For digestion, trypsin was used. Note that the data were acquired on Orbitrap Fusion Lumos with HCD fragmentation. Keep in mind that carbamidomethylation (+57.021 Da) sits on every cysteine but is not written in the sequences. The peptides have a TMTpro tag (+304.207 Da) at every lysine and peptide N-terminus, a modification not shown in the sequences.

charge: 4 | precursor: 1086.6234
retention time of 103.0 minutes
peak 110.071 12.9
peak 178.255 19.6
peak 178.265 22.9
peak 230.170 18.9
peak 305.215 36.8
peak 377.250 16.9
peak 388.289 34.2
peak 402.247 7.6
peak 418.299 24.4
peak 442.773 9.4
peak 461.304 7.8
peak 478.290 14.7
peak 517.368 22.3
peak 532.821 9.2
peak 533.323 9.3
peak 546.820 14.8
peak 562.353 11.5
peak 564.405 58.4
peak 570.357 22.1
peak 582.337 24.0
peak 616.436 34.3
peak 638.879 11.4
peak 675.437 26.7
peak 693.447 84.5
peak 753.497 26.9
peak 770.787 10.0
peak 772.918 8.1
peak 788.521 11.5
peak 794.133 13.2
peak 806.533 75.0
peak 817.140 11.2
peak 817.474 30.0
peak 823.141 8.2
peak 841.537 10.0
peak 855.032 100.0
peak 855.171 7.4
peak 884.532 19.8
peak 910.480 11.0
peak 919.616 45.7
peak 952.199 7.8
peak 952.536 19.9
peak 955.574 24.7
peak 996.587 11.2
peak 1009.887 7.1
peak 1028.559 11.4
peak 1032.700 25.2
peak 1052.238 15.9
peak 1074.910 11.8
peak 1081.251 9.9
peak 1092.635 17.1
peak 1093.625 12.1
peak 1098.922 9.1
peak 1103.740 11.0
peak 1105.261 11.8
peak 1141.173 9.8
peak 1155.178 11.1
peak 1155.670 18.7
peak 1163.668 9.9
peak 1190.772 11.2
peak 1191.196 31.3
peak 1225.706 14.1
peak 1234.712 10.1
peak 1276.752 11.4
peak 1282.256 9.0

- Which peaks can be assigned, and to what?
  564.405: y2+
693.447: y3+
806.533: y4+
919.616: y5+
1032.700: y6+
1103.740: y7+
1190.772: y8+
418.299: b1+
517.368: b2+
616.436: b3+
753.497: b4+
377.250: b4++
884.532: b5+
442.773: b5++
955.574: b6+
478.290: b6++
1092.635: b7+
546.820: b7++
1163.668: b8+
582.337: b8++
1276.752: b9+
638.879: b9++
855.032: b10++
570.357: b10+++
996.587: b13++
1155.178: b16++
794.133: b17+++
823.141: b18+++
952.199: b21+++
675.437: y3-H2O+
788.521: y4-H2O+
1225.706: b18-NH3++
562.353: int(EK)
110.071: immonium H
305.215: intact tag
952.536: b21+++ isotope
1155.670: b16++ isotope

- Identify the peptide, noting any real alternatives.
  #1 IVVHMAHALKPGEFGLASICNGGGGASALLIEKL - 99%

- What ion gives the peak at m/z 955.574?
  At m/z 955.574: b6+, corresponding to the first 6 residues (IVVHMA), charge 1+.